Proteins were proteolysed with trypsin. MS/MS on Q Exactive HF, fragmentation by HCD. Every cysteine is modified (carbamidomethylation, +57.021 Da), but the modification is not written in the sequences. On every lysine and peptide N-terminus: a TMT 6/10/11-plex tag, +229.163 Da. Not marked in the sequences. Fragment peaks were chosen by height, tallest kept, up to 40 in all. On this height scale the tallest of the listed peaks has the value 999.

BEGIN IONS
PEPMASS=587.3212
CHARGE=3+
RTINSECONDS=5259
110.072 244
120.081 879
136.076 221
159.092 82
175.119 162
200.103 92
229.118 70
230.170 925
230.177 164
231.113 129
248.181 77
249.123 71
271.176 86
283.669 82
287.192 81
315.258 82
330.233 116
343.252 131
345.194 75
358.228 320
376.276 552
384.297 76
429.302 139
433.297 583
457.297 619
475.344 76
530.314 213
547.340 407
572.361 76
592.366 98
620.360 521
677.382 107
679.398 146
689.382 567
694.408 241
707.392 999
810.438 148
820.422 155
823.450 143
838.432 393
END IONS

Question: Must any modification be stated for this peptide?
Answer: No, nothing to report.

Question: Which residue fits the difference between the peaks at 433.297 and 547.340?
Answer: With a residue mass of 114.043, asparagine (N) matches the gap of 114.043.

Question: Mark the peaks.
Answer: b5 (707.39); whole tag (230.17); Imm-F (120.08); b3 (457.30); y2 (433.30); b5-H2O (689.38); y1 (376.28); b4 (620.36); y3 (547.34); b6 (838.43); b2 (358.23); y4 (694.41); Imm-Y (136.08); y3-NH3 (530.31); b6-H2O (820.42); a6 (810.44); a5 (679.40); y5 (823.45); a3 (429.30); a2 (330.23); y4-NH3 (677.38); a4 (592.37); b1 (287.19); VE internal (229.12)

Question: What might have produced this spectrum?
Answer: GAVYSMVEFNGK - 0.99

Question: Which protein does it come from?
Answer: DNA damage-binding protein 1 (DDB1, Q16531), residues 868 to 879.

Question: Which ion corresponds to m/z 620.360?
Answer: m/z 620.360 is assigned as b4, that is, the first 4 residues (GAVY), charge 1+.

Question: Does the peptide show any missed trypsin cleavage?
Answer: Count: 0.

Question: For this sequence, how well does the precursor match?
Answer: Compared with the calculated m/z (587.3200), the error amounts to +2.1 ppm.